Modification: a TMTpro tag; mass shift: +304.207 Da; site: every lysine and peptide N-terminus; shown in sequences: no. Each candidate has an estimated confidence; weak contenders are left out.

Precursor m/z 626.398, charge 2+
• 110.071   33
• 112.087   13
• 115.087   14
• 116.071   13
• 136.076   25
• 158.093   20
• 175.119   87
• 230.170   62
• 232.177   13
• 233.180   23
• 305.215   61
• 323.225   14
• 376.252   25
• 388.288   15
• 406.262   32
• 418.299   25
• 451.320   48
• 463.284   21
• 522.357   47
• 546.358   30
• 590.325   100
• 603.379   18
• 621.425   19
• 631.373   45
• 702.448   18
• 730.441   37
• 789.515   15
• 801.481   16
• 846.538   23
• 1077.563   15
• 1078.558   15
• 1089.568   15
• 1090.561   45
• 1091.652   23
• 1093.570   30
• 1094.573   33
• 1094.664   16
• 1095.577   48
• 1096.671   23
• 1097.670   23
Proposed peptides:
* TGPAVAK | 0.99
Mods: only the fixed ones
Chemical formula: C44[13C]14H100N10[15N]4O15
Backbone bonds with an ion: 5 of 6
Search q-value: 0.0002
Neutral mass: 1250.781 Da
Matched peaks:
  305.215 whole tag
  406.262 b(1)
  451.320 y(1)
  463.284 b(2)
  522.357 y(2)
  603.379 a(4)
  621.425 y(3)
  631.373 b(4)
  702.448 a(5)
  730.441 b(5)
  789.515 y(5)
  801.481 b(6)
  846.538 y(6)

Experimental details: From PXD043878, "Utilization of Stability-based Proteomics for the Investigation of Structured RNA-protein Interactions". Source species: Homo sapiens. Sample conditions: strain: LNCaP; material: nuclear lysate. Protease used: trypsin. Instrument: Orbitrap Exploris 480; fragmentation: HCD.